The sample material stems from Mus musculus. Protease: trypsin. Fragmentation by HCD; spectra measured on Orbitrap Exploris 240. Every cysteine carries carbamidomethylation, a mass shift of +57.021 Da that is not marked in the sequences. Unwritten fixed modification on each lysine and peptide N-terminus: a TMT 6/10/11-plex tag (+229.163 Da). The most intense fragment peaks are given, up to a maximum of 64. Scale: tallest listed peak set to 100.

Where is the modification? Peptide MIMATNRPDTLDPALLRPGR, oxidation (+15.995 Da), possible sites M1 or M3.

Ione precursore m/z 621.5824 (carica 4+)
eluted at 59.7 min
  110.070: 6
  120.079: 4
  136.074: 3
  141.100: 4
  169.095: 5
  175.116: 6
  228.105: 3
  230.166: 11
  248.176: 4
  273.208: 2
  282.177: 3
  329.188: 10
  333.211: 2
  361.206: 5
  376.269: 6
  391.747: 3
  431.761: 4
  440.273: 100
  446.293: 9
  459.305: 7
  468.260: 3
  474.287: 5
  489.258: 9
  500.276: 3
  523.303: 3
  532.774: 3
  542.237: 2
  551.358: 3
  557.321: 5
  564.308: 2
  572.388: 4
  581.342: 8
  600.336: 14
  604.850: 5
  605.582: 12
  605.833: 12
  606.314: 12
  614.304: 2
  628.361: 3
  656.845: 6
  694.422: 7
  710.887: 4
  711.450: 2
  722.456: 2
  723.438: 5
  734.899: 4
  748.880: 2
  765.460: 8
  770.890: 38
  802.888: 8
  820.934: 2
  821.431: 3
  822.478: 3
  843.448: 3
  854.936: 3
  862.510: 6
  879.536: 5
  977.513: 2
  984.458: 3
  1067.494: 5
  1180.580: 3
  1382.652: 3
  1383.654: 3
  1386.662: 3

The site turns out to be M3: MIM(+15.99)ATNRPDTLDPALLRPGR. The ions b1 at 361.206 and b2 at 474.287 fit M3 and not M1.

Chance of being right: 99%
Peak annotations:
141.10 PA-CO internal
169.10 PA internal
175.12 y1
230.17 intact tag
282.18 PAL internal
329.19 y3
333.21 a1
361.21 b1
391.75 y7 2+
431.76 y8-NH3 2+
440.27 y8 2+
446.29 a2
468.26 y4-NH3
474.29 b2
542.24 PDTLD internal
551.36 PALLR internal
557.32 b3-CH4SO
564.31 y15 3+
581.34 y5-NH3
604.85 y11 2+
605.58 p-CH4SO 4+
605.83 p-CH4SO 4+ iso1
628.36 b4-CH4SO
694.42 y6-NH3
710.89 y13 2+
711.45 y6
765.46 y7-NH3
802.89 b12 2+
843.45 b6-CH4SO
862.51 y8-NH3
879.54 y8